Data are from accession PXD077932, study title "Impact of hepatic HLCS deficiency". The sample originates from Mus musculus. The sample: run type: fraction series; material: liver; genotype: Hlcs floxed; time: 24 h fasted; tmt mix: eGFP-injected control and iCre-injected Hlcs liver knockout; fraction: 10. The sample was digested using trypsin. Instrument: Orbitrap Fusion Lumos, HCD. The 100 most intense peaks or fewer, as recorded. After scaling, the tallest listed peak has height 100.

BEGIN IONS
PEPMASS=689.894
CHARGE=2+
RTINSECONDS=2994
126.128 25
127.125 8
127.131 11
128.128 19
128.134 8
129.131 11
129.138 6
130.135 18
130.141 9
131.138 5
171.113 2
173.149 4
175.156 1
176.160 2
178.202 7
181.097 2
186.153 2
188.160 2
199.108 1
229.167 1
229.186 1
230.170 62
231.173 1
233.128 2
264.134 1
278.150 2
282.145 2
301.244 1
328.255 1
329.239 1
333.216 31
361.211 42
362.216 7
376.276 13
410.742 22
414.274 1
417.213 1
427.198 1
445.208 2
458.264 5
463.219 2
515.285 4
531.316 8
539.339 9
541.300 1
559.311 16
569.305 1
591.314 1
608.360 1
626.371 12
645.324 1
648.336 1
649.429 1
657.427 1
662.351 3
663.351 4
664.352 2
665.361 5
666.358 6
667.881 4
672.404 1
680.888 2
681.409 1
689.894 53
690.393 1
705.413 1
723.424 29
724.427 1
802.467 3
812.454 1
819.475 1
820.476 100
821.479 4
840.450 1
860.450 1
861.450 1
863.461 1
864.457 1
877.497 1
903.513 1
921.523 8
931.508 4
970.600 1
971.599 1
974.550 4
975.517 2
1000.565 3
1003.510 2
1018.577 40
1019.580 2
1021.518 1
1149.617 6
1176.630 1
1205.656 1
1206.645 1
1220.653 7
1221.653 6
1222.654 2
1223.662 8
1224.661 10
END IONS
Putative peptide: [TMT6plex]-MPTPPSYK[TMT6plex] (confidence 0.99)
PTMs: a TMT 6/10/11-plex tag on the N-terminus and a TMT 6/10/11-plex tag on K8; Formula: C58[13C]8H105N11[15N]2O16S; Explained intensity: 83%; Backbone bonds with an ion: 7 of 7; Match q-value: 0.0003; Precursor neutral mass: 1377.773 Da
Peak assignments:
reporter ion	126.128
reporter ion	127.125
reporter ion	127.131
reporter ion	128.128
reporter ion	128.134
reporter ion	129.131
reporter ion	129.138
reporter ion	130.135
reporter ion	130.141
reporter ion	131.138
internal-PT-CO	171.113
internal-PT-H2O	181.097
internal-PT	199.108
tag ion	230.170
tag ion 13C	231.173
internal-PPS-H2O	264.134
internal-PPS	282.145
a1	333.216
b1	361.211
b1 13C	362.216
y1	376.276
y5²⁺	410.742
internal-PPSY	445.208
b2	458.264
a3	531.316
y2	539.339
b3-H2O	541.300
b3	559.311
y3-H2O	608.360
y3	626.371
parent-H2O²⁺	680.888
parent²⁺	689.894
parent²⁺ 13C	690.393
y4-H2O	705.413
y4	723.424
y4 13C	724.427
y5-H2O	802.467
a6	812.454
y5	820.476
y5 13C	821.479
b6	840.450
y6-H2O	903.513
y6	921.523
a7	975.517
y7-H2O	1000.565
b7	1003.510
y7	1018.577
y7 13C	1019.580